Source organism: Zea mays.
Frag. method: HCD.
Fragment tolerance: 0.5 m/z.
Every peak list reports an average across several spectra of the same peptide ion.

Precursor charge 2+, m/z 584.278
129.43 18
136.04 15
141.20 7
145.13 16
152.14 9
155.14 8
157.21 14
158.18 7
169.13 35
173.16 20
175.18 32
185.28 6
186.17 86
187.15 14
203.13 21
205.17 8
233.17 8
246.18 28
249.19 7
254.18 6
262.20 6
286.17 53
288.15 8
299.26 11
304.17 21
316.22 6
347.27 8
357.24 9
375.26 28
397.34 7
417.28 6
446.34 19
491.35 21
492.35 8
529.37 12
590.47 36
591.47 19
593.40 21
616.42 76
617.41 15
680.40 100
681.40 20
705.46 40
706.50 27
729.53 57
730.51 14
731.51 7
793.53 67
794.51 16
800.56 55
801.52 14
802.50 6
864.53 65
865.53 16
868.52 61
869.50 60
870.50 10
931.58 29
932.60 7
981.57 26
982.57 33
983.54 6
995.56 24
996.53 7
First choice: ATMALSM[+15.9949]AEAR (confidence 99%)
Mods: oxidation on M7
Molecular formula: C46H82N14O17S2
Matched intensity: 39%
Bond coverage: 8 of 10
Order taken from the database: A1-T2, A8-E9
Assigned peaks: y1 +R 175.18 | y2 +A 246.18 | y4 +AE 446.34 | y5 +M[+15.9949] 593.40 | y6 +S 680.40 | y7 +L 793.53 | y7++ 397.34 | y8 +A 864.53 | y9 +M 995.56 | b2 +AT 173.16 | b3 +M 304.17 | y1-H2O 157.21 | b2-H2O 155.14 | b3-H2O 286.17 | a2 145.13 | a4 347.27 | b4-H2O or y3-H2O 357.24 | b4 or y3 375.26 | y6 iso1 681.40 | y7 iso1 794.51 | y8 iso1 865.53 | y9 iso1 996.53